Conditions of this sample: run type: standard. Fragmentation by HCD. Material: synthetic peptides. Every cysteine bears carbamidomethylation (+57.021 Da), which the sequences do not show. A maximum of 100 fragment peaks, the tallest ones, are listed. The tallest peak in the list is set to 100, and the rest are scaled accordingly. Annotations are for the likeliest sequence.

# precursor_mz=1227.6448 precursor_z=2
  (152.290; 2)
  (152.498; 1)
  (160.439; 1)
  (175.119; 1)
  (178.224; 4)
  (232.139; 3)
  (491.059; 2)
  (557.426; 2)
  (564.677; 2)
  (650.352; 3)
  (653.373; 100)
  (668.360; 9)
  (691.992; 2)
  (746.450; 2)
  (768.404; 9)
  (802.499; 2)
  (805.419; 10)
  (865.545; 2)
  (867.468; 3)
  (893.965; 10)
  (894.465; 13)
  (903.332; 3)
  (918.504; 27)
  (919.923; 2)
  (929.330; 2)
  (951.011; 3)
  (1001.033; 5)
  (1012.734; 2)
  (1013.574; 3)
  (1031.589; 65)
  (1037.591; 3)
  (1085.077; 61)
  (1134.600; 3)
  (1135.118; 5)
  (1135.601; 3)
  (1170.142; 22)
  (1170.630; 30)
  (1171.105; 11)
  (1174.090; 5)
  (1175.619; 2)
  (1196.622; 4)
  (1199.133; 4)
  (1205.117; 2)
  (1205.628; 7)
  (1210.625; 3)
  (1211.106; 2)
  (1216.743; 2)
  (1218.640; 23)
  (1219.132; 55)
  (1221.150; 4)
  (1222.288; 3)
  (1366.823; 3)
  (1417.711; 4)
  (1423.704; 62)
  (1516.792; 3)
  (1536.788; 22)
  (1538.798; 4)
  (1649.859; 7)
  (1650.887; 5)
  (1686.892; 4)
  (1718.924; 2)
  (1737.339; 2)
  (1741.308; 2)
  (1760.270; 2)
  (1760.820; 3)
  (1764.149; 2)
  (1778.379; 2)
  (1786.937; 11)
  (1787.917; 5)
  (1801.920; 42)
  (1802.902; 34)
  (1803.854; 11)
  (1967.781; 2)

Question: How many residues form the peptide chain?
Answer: 24 residues.

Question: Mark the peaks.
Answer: y1 = 175.119, y2 = 232.139, y7 = 653.373, y8 = 768.404, y9 = 867.468, y11 = 1037.591, y14 = 1423.704, y15 = 1536.788, y16 = 1649.859, y17 = 1786.937, y17²⁺ = 893.965, y19²⁺ = 1001.033, y21²⁺ = 1085.077, y22²⁺ = 1134.600, y23²⁺ = 1170.142, b7 = 668.360, b8 = 805.419, b9 = 918.504, b10 = 1031.589, b13 = 1417.711, b14 = 1516.792, b16 = 1686.892, b17 = 1801.920, b7-H2O = 650.352, b10-H2O = 1013.574, precursor-H2O²⁺ = 1218.640, precursor-NH3²⁺ = 1219.132, y17²⁺ iso1 = 894.465

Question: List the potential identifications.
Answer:
#1 DAVPATLHLLPCEVAVDGPAPVGR, 99%

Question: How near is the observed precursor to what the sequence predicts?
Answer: Against the calculated m/z of 1227.6441, the error is +0.6 ppm.

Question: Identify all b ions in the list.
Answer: b7, b8, b9, b10, b13, b14, b16 and b17.

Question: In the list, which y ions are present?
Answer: y1, y2, y7, y8, y9, y11, y14, y15, y16, y17, y19, y21, y22 and y23.